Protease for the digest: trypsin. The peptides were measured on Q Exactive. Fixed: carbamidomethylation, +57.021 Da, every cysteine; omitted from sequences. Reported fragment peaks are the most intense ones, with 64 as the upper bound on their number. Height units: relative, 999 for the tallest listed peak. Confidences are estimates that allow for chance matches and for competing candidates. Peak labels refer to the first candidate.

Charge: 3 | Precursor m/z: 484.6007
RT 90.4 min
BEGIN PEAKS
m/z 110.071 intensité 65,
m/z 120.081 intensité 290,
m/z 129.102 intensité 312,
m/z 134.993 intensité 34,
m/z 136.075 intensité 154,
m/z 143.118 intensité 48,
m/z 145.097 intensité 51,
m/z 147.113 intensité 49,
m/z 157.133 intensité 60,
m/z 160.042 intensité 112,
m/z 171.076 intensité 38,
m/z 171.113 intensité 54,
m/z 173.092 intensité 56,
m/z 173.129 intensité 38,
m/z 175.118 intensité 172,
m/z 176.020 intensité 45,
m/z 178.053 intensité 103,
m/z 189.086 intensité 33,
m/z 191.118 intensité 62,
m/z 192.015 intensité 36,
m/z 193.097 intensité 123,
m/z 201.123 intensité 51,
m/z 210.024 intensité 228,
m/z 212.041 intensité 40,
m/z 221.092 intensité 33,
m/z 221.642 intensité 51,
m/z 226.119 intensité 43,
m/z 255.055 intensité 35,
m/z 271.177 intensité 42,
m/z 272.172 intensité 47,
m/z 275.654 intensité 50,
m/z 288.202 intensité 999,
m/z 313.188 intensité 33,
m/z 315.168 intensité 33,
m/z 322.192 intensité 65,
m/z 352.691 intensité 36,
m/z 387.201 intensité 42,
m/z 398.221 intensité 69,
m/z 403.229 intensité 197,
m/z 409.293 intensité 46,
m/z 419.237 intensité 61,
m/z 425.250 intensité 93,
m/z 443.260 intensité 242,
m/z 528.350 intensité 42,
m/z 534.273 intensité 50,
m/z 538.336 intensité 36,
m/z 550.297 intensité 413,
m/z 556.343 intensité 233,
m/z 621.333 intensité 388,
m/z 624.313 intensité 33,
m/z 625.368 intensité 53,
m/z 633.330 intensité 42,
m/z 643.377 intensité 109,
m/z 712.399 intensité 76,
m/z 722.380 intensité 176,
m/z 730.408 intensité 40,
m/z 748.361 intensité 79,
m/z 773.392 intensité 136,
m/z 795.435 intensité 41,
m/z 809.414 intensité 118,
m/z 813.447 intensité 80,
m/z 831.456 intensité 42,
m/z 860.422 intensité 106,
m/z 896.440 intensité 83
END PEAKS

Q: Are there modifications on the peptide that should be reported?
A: None to report.

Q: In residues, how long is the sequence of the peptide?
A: Peptide length = 14 residues.

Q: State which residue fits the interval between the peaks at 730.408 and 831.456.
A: The match is threonine (T): gap 101.048, residue mass 101.048.

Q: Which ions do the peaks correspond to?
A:
120.08 immonium F
143.12 int AV-CO
145.10 int TA-CO
171.08 int ST-H2O
171.11 int AV
173.09 int TA
173.13 int SI-CO
175.12 y(1)
189.09 int ST
201.12 int SI
271.18 y(2)-NH3
275.65 y(4)^2
288.20 y(2)
313.19 b(7)-H2O^2
315.17 int AVGS
322.19 b(7)^2
352.69 y(6)-H2O^2
403.23 y(3)
425.25 b(5)-H2O
443.26 b(5)
528.35 a(6)
538.34 b(6)-H2O
550.30 y(4)
556.34 b(6)
621.33 y(5)
625.37 b(7)-H2O
643.38 b(7)
712.40 b(8)-H2O
722.38 y(6)
730.41 b(8)
809.41 y(7)
813.45 b(9)-H2O
831.46 b(9)
896.44 y(8)

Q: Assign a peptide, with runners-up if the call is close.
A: KAVGSISSTAFDIR, 0.99

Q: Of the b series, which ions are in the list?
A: b5, b6, b7, b8 and b9.

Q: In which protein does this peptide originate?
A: Clustered mitochondria protein homolog (CLUH, O75153, Homo sapiens), residues 703 to 716; the same sequence is also encoded elsewhere (other genes: 1).